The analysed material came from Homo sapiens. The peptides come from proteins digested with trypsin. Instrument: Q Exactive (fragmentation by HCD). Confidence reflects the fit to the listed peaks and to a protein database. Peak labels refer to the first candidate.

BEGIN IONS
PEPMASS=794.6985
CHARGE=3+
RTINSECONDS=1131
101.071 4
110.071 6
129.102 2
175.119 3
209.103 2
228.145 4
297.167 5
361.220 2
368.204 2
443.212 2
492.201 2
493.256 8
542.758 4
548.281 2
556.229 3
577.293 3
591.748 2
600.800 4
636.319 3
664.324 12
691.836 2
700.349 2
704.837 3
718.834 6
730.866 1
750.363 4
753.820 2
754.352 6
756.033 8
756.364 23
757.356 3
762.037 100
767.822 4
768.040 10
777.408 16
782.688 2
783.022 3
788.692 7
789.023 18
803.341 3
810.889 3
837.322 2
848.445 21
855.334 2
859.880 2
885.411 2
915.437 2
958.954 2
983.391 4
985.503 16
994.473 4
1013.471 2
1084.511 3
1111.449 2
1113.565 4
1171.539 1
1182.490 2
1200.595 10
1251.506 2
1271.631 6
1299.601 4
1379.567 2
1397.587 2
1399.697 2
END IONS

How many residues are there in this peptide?
22 residues.

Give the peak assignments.
mz,ion
762.037,precursor-H3PO4³⁺
848.445,y8
789.023,precursor-NH3³⁺
777.408,y7
985.503,y9
664.324,y6
1200.595,y11
493.256,y9²⁺
788.692,precursor-H2O³⁺
754.352,b15-H3PO4²⁺
110.071,H immonium
1271.631,y12
718.834,b14-H3PO4²⁺
297.167,b3-H3PO4
228.145,b2
1113.565,y10
994.473,y19²⁺
767.822,b14²⁺
1299.601,b13-H3PO4
101.071,Q immonium
600.800,y11²⁺
542.758,b11-H3PO4²⁺
983.391,b9
803.341,b15²⁺
810.889,b16-H3PO4²⁺
577.293,y5
556.229,b10²⁺
636.319,y12²⁺
175.119,y1
757.356,b8-H3PO4
1084.511,b11-H3PO4
492.201,b9²⁺
885.411,b9-H3PO4
855.334,b8
591.748,b11²⁺
368.204,b4-H3PO4
1397.587,b13
700.349,y13²⁺
361.220,y3
1399.697,y13
958.954,y18²⁺
837.322,b8-H2O
1111.449,b10
443.212,b9-H3PO4²⁺
1379.567,b13-H2O
1013.471,b10-H3PO4
691.836,y13-NH3²⁺
1251.506,b12-H2O
1182.490,b11
548.281,y10-H2O²⁺
915.437,y17²⁺
209.103,internal HA
859.880,b16²⁺
1171.539,b12-H3PO4

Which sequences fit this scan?
RAS[Phospho]ASSSQQQASQHALSSEVSR
Assignment confidence: very high
Could also be: -